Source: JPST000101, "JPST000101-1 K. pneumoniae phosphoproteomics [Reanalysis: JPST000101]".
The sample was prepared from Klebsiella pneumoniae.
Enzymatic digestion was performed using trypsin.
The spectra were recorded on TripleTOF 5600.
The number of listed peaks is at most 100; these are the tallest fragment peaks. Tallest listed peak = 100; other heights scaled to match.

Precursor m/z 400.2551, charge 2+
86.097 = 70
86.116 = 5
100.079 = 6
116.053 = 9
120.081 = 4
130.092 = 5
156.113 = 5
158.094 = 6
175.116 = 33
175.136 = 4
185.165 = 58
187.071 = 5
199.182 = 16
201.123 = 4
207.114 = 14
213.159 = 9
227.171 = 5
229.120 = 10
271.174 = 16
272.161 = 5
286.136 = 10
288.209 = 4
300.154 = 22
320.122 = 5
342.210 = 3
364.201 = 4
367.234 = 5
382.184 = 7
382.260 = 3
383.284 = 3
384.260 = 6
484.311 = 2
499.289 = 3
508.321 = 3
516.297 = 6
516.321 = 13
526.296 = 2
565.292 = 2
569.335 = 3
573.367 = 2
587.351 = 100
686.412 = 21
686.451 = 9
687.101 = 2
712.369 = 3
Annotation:
- y1, 175.116
- y4, 516.321
- y5, 587.351
- y6, 686.412
- b2, 213.159
- y1-NH3, 158.094
- y2-NH3, 271.174
- y3-NH3, 384.260
- y4-NH3, 499.289
- y5-H2O, 569.335
- a2, 185.165
- internal-AD, 187.071
- internal-VAD, 286.136
- internal-ADL, 300.154
- Imm-L/I, 86.097
Putative IDs:
* LVADLIR (confidence 95%)
Mods: none
Formula: C36H66N10O10
Calculated monoisotopic mass: 798.4963 Da
Mass error: -0.9 ppm
Explained intensity: 71%
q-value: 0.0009
Source protein: Large ribosomal subunit protein uL22 (rplV, A6TEW7)
Residues: 19-25
Organism: Klebsiella pneumoniae
Observed mass: 798.496 Da
Order taken from the database: D4-I6